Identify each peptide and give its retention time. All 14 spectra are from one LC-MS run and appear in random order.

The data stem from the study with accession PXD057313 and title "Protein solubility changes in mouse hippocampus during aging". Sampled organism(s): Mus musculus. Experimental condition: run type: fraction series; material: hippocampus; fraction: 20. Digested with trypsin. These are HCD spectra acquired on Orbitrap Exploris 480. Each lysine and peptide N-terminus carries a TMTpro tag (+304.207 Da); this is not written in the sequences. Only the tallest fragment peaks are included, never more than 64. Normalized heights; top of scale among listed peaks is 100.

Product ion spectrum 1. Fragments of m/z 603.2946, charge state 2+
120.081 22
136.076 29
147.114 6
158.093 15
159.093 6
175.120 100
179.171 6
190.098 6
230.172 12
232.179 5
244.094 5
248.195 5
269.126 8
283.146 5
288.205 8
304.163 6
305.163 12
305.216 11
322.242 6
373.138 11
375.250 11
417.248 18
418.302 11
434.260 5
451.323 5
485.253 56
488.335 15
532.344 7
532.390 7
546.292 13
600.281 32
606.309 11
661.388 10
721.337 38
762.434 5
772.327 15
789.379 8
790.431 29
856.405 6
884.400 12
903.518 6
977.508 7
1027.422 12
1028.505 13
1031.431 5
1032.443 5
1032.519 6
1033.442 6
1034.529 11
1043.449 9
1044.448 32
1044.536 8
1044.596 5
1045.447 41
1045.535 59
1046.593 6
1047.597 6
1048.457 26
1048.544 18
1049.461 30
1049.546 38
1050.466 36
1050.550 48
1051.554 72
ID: EGDDYFR
Probability correct: 0.98
What each peak is:
- 175.120: y1+
- 485.253: y3+
- 721.337: b4+
- 600.281: y4+
- 136.076: Y immonium
- 120.081: F immonium
- 158.093: y1-NH3+
- 772.327: y6+
- 884.400: b5+
- 305.163: y2-NH3+
- 305.216: whole tag
- 606.309: b3+
- 856.405: a5+
- 434.260: b1+
RT: 55.4 min

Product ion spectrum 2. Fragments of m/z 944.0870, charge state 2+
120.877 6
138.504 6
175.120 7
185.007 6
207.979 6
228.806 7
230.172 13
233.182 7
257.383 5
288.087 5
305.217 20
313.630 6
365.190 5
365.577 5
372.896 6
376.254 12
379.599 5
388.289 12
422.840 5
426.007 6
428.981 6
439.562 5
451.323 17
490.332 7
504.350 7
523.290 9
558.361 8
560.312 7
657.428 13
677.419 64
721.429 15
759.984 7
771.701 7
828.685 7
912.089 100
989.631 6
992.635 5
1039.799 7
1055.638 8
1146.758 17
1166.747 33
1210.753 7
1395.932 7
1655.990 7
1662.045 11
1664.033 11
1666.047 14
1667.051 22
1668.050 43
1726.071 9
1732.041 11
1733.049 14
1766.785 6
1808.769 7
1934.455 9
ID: AM(+15.99)VVGKPEK
Probability correct: 0.98
What each peak is:
- 912.089: precursor-CH4SO++
- 677.419: y3+
- 1166.747: y5+
- 305.217: whole tag
- 1146.758: b6-CH4SO+
- 451.323: y1+
- 721.429: b4+
- 657.428: b4-CH4SO+
- 376.254: b1+
- 523.290: b2+
- 558.361: b3-CH4SO+
- 1210.753: b6+
RT: 69.8 min

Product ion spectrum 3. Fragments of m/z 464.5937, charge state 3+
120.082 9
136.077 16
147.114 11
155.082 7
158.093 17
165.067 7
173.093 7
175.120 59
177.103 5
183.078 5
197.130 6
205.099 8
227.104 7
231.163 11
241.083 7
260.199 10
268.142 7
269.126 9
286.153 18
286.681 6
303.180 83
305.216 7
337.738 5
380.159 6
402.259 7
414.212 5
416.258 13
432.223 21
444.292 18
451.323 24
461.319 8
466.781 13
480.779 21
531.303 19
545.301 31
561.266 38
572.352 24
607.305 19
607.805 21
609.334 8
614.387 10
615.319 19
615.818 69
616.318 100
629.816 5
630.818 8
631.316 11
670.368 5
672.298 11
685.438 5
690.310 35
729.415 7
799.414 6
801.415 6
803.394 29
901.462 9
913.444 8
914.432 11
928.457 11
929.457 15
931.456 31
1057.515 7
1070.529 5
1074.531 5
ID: RQLEEEQR
Probability correct: 0.99
What each peak is:
- 303.180: y2+
- 175.120: y1+
- 561.266: y4+
- 690.310: y5+
- 545.301: b6++
- 931.456: y7+
- 803.394: y6+
- 572.352: b2-NH3+
- 432.223: y3+
- 480.779: b5++
- 286.153: y2-NH3+
- 158.093: y1-NH3+
- 416.258: b4++
- 231.163: b1++
- 672.298: y5-H2O+
- 914.432: y7-NH3+
- 461.319: b1+
- 913.444: y7-H2O+
- 609.334: b7++
- 305.216: whole tag
- 286.681: b2-NH3++
- 685.438: b3-NH3+
- 414.212: y3-H2O+
RT: 13.3 min

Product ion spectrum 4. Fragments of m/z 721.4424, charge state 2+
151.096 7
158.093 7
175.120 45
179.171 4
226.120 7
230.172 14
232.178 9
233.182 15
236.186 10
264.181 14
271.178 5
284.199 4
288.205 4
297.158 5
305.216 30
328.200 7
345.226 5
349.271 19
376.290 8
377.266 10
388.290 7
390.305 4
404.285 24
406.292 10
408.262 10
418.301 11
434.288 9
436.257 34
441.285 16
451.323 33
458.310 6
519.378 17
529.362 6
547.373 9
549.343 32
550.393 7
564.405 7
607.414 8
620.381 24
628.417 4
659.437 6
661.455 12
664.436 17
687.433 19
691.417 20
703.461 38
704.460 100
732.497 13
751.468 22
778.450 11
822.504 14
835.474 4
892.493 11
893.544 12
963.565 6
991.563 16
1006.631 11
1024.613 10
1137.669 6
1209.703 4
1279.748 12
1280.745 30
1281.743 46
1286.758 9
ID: MLAASGGVK
Probability correct: 0.99
What each peak is:
- 436.257: b1+
- 451.323: y1+
- 549.343: b2+
- 305.216: whole tag
- 620.381: b3+
- 751.468: y5+
- 691.417: b4+
- 664.436: y4+
- 991.563: b8+
- 822.504: y6+
- 893.544: y7+
- 1006.631: y8+
- 892.493: b7+
- 778.450: b5+
- 408.262: a1+
- 607.414: y3+
- 550.393: y2+
- 963.565: a8+
- 835.474: b6+
RT: 87.1 min

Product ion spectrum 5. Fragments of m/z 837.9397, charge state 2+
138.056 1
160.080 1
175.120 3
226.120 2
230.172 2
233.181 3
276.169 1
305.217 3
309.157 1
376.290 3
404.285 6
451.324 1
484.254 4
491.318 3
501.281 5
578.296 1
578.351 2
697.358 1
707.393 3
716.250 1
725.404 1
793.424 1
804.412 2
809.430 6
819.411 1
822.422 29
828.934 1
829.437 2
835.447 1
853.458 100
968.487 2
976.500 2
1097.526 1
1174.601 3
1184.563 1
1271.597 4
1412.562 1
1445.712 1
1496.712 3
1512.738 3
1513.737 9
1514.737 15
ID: VSSEDPGPTPQTR
Probability correct: 0.99
What each peak is:
- 853.458: y8+
- 822.422: b5+
- 404.285: b1+
- 501.281: y4+
- 484.254: y4-NH3+
- 1271.597: y12+
- 175.120: y1+
- 376.290: a1+
- 707.393: b4+
- 305.217: whole tag
- 1174.601: b9+
- 491.318: b2+
- 226.120: int(PQ)
- 968.487: y9+
- 829.437: precursor-H2O++ isotope
- 578.351: b3+
- 976.500: b7+
- 804.412: b5-H2O+
- 835.447: y8-H2O+
- 1184.563: y11+
- 578.296: int(PGPTPQ)
- 828.934: precursor-H2O++
- 1097.526: y10+
- 276.169: y2+
RT: 41.1 min

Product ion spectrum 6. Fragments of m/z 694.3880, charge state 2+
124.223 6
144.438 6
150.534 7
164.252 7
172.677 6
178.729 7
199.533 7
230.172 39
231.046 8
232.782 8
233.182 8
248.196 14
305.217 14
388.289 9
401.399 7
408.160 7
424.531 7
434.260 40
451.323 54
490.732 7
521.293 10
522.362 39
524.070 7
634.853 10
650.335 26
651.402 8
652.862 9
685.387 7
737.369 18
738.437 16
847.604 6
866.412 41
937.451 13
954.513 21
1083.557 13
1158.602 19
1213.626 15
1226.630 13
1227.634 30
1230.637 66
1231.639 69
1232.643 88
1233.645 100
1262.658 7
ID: ESESEAK
Probability correct: 0.99
What each peak is:
- 451.323: y1+
- 866.412: b5+
- 434.260: b1+
- 522.362: y2+
- 650.335: b3+
- 954.513: y6+
- 737.369: b4+
- 738.437: y4+
- 305.217: whole tag
- 937.451: b6+
- 521.293: b2+
- 651.402: y3+
- 685.387: precursor-H2O++
RT: 24.5 min

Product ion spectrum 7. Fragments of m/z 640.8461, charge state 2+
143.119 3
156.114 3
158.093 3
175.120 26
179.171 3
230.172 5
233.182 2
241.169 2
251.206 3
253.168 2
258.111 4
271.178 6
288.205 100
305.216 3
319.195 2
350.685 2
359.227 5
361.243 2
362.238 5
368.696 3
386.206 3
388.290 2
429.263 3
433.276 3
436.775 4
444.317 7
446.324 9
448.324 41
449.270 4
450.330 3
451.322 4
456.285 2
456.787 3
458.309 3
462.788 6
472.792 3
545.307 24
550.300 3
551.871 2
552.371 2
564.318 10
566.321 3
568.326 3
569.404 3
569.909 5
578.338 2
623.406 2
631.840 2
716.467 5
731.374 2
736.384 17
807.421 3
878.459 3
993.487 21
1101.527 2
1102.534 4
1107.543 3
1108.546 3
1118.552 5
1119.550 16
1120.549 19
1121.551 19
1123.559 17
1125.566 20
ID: GSTADAADLR
Probability correct: 0.99
What each peak is:
- 288.205: y2+
- 175.120: y1+
- 545.307: y5+
- 993.487: b8+
- 736.384: b5+
- 271.178: y2-NH3+
- 362.238: b1+
- 258.111: int(ADA)
- 449.270: b2+
- 158.093: y1-NH3+
- 305.216: whole tag
- 878.459: b7+
- 386.206: y3-NH3+
- 807.421: b6+
- 731.374: y7+
- 631.840: precursor-H2O++
RT: 35.9 min

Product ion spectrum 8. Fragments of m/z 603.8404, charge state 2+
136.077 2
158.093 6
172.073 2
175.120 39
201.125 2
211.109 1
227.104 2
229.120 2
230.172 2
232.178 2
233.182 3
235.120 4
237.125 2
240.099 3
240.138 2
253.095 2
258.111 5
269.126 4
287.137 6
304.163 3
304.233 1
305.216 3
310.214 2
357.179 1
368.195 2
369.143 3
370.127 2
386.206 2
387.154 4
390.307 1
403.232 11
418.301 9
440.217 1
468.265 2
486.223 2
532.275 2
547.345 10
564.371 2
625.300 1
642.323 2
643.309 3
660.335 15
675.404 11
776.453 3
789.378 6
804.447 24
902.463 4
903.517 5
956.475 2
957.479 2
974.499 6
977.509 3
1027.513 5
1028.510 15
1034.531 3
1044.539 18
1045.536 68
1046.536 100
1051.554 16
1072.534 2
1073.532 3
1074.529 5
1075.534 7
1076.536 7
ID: LEQEVER
Probability correct: 0.99
What each peak is:
- 175.120: y1+
- 804.447: b4+
- 660.335: y5+
- 403.232: y3+
- 675.404: b3+
- 547.345: b2+
- 418.301: b1+
- 158.093: y1-NH3+
- 287.137: y2-NH3+
- 789.378: y6+
- 903.517: b5+
- 387.154: int(EQE)
- 304.163: y2+
- 305.216: whole tag
- 776.453: a4+
- 369.143: int(EQE-H2O)
- 643.309: y5-NH3+
- 386.206: y3-NH3+
- 532.275: y4+
- 642.323: y5-H2O+
- 486.223: int(EQEV)
- 390.307: a1+
- 357.179: int(QEV)
RT: 50.8 min

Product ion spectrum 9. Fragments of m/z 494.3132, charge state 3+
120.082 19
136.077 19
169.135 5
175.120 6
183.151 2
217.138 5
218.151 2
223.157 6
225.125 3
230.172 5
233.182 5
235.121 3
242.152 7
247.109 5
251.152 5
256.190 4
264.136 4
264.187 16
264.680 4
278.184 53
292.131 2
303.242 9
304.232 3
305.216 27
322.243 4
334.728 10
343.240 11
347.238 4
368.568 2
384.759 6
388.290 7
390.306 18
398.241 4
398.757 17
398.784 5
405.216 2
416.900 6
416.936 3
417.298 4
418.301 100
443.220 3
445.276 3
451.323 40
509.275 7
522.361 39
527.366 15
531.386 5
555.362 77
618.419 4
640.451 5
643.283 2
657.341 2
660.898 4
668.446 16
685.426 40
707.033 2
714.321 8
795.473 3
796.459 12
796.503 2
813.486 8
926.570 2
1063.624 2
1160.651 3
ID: IHLQYAK
Probability correct: 0.99
What each peak is:
- 418.301: b1+
- 555.362: b2+
- 278.184: b2++
- 451.323: y1+
- 685.426: y3+
- 522.361: y2+
- 305.216: whole tag
- 136.077: Y immonium
- 390.306: a1+
- 398.757: b4++
- 668.446: b3+
- 527.366: a2+
- 796.459: y4-NH3+
- 334.728: b3++
- 813.486: y4+
- 242.152: int(LQ)
- 223.157: int(HL-CO)
- 251.152: int(HL)
- 640.451: a3+
- 264.136: int(QY-CO)
- 795.473: y4-H2O+
- 292.131: int(QY)
- 926.570: y5+
- 1063.624: y6+
- 405.216: int(LQY)
- 796.503: b4+
RT: 84.7 min

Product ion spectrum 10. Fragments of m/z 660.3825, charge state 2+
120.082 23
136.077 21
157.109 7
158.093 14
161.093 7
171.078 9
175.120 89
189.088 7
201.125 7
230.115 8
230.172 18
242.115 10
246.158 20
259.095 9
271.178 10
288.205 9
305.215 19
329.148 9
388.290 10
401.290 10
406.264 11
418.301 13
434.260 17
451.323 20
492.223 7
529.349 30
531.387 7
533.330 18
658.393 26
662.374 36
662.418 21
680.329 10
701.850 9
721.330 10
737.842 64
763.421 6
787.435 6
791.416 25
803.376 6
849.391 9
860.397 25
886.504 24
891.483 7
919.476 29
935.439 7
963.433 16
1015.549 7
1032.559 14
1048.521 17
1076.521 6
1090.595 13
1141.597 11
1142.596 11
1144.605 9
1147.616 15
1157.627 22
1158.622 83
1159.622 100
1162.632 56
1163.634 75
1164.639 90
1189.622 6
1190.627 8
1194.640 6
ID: EVEEQLIR
Probability correct: 0.99
What each peak is:
- 175.120: y1+
- 662.374: b3+
- 529.349: y4+
- 919.476: b5+
- 658.393: y5+
- 791.416: b4+
- 886.504: y7+
- 305.215: whole tag
- 533.330: b2+
- 434.260: b1+
- 158.093: y1-NH3+
- 1032.559: b6+
- 406.264: a1+
- 271.178: y2-NH3+
- 401.290: y3+
- 288.205: y2+
- 157.109: y1-H2O+
- 891.483: a5+
- 763.421: a4+
- 787.435: y6+
RT: 85.6 min

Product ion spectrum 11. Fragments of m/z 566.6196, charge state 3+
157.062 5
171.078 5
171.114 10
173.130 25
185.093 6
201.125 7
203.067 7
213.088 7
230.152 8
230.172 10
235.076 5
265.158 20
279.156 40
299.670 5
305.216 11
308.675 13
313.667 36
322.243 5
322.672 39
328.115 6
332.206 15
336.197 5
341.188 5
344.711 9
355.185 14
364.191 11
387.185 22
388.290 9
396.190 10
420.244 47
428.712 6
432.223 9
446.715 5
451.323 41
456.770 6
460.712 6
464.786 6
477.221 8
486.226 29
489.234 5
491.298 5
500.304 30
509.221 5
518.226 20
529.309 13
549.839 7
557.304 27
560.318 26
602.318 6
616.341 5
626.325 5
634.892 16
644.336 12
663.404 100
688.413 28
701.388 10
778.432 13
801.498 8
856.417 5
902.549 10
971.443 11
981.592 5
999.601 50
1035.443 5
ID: DHSM(+15.99)EDPDK
Probability correct: 0.99
What each peak is:
- 663.404: y3+
- 420.244: b1+
- 451.323: y1+
- 279.156: b2++
- 322.672: b3++
- 313.667: b3-H2O++
- 557.304: b2+
- 387.185: b4-H2O++
- 518.226: b6++
- 332.206: y3++
- 529.309: a2+
- 778.432: y4+
- 644.336: b3+
- 305.216: whole tag
- 971.443: b6-CH4SO+
- 396.190: b4++
- 213.088: int(DP)
- 185.093: int(DP-CO)
- 460.712: b5++
- 328.115: int(DPD)
- 616.341: a3+
- 235.076: int(SM(+15.99))
- 509.221: b6-H2O++
- 1035.443: b6+
- 626.325: b3-H2O+
- 856.417: b5-CH4SO+
RT: 18.5 min

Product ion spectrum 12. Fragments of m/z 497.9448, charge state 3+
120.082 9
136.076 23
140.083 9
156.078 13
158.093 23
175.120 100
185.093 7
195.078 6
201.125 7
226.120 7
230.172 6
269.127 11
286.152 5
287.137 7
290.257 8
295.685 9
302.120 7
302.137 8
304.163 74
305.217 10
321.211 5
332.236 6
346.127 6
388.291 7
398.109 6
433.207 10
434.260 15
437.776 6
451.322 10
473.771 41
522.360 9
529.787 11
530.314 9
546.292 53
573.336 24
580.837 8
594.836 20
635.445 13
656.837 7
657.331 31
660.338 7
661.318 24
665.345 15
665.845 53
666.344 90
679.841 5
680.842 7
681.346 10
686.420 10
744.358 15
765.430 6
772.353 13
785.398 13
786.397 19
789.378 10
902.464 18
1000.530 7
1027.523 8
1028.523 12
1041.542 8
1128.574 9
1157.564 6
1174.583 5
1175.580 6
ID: ERLQDLEER
Probability correct: 0.99
What each peak is:
- 175.120: y1+
- 304.163: y2+
- 546.292: y4+
- 473.771: b5++
- 661.318: y5+
- 573.336: b2-NH3+
- 158.093: y1-NH3+
- 594.836: b7++
- 902.464: y7+
- 434.260: b1+
- 772.353: y6-NH3+
- 529.787: y8++
- 789.378: y6+
- 433.207: y3+
- 305.217: whole tag
- 686.420: b3-NH3+
- 530.314: b6++
- 295.685: b2++
- 1041.542: y8-NH3+
- 287.137: y2-NH3+
- 286.152: y2-H2O+
RT: 50.8 min

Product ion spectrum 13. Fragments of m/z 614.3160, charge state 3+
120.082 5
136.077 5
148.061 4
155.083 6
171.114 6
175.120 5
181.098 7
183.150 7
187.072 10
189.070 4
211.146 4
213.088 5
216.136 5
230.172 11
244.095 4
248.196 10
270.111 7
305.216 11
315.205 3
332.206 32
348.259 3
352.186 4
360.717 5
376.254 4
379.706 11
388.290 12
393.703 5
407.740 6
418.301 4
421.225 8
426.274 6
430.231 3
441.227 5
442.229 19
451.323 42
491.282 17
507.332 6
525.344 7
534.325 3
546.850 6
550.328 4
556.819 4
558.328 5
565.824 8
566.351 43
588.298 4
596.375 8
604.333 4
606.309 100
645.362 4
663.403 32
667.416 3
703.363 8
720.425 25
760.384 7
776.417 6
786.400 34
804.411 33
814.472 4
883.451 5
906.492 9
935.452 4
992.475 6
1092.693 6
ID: ADDPTMGEGPDK
Probability correct: 0.99
What each peak is:
- 606.309: b3+
- 566.351: y2+
- 451.323: y1+
- 786.400: b5-H2O+
- 804.411: b5+
- 663.403: y3+
- 332.206: y3++
- 720.425: y4+
- 491.282: b2+
- 305.216: whole tag
- 187.072: int(GE)
- 906.492: y6+
- 703.363: b4+
- 270.111: int(GPD)
- 776.417: a5+
- 992.475: b7+
- 155.083: int(GP)
- 213.088: int(DP)
- 360.717: y4++
- 376.254: b1+
- 935.452: b6+
- 244.095: int(GEG)
- 588.298: b3-H2O+
- 189.070: int(MG)
- 348.259: a1+
RT: 74.5 min

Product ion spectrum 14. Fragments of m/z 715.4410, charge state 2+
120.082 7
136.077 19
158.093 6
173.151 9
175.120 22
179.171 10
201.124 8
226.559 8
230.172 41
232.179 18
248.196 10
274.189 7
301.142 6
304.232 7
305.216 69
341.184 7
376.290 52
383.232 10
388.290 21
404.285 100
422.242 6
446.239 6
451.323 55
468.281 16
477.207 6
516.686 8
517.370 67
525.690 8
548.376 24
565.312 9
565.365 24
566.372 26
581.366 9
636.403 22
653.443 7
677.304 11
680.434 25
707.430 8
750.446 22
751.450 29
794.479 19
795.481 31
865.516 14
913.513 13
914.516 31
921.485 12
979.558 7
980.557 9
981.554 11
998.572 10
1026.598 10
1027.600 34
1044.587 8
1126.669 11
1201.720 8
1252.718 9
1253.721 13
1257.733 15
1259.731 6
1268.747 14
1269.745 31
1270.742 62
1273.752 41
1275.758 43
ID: VLYNANK
Probability correct: 0.99
What each peak is:
- 404.285: b1+
- 305.216: whole tag
- 517.370: b2+
- 451.323: y1+
- 376.290: a1+
- 680.434: b3+
- 565.365: y2+
- 750.446: y4+
- 636.403: y3+
- 794.479: b4+
- 136.077: Y immonium
- 865.516: b5+
- 913.513: y5+
- 1026.598: y6+
- 979.558: b6+
RT: 82.8 min